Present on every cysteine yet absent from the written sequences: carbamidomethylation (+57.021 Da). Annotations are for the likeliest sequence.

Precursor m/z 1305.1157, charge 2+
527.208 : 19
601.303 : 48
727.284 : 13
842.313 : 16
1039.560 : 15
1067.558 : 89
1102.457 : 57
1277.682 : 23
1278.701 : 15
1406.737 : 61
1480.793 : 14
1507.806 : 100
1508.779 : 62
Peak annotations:
y10: 1102.46
b6: 601.30
b10: 1067.56
b12: 1277.68
b13: 1406.74
b14: 1507.81
a10: 1039.56
int PQADD: 527.21
Proposed sequence: SAQSARPQLQPIETPQADDAEDLE
Certainty: possible

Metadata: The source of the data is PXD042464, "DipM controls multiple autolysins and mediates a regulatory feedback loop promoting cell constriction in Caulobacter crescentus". Species: Caulobacter vibrioides. Formaldehyde-crosslinked cells grown in M2G with xylose were lysed (French press, Triton X-100), anti-FLAG magnetic bead pull-down, on-bead trypsin digestion, C18 cleanup, LC-MS/MS on Q Exactive Plus. Recorded for this sample: strain: NA1000 derivative; material: cells; extract: anti-FLAG co-immunoprecipitation after formaldehyde crosslinking. Enzymatic digestion was performed using trypsin. Recorded with HCD fragmentation (instrument: Q Exactive Plus).